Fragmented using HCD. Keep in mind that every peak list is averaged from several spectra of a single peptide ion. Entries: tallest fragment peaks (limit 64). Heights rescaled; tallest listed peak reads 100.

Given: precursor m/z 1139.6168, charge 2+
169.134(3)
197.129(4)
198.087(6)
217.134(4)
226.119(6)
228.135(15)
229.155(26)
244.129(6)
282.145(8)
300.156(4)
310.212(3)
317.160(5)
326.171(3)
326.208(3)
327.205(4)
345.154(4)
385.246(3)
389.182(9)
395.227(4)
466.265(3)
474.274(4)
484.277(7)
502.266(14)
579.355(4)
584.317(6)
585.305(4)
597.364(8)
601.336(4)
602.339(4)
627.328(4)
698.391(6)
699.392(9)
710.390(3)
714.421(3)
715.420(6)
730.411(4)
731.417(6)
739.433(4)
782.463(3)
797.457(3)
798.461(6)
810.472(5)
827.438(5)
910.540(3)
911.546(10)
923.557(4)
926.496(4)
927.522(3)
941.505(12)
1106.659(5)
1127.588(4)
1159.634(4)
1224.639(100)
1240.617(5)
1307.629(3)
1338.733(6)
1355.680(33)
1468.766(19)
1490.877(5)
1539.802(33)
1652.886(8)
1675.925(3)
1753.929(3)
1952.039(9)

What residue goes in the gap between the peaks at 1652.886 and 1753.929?
Spacing 101.043 -> threonine (T), residue mass 101.048.

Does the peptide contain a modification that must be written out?
No, there is none to report.

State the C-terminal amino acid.
R = arginine.

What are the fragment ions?
627.328 [y5], 1127.588 [y10], 1224.639 [y11], 1355.680 [y12], 1468.766 [y13], 1539.802 [y14], 1652.886 [y15], 1753.929 [y16], 1952.039 [y18], 228.135 [b2], 327.205 [b3], 739.433 [b7], 810.472 [b8], 923.557 [b9], 169.134 [VP-CO internal], 197.129 [VP internal], 282.145 [PTT-H2O internal], 300.156 [PTT internal], 484.277 [PTTIA internal], 597.364 [PTTIAL internal]

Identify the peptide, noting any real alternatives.
INVPTTIALMPGTQTIAFYAR, 99%

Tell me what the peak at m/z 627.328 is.
The peak at m/z 627.328 belongs to y5, i.e. the last 5 residues (AFYAR), charge 1+.

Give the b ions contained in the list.
b2, b3, b7, b8 and b9.

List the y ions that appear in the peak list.
y5, y10, y11, y12, y13, y14, y15, y16 and y18.

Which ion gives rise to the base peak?
Peak at m/z 1224.639, assigned y11: the last 11 residues (PGTQTIAFYAR), charge 1+.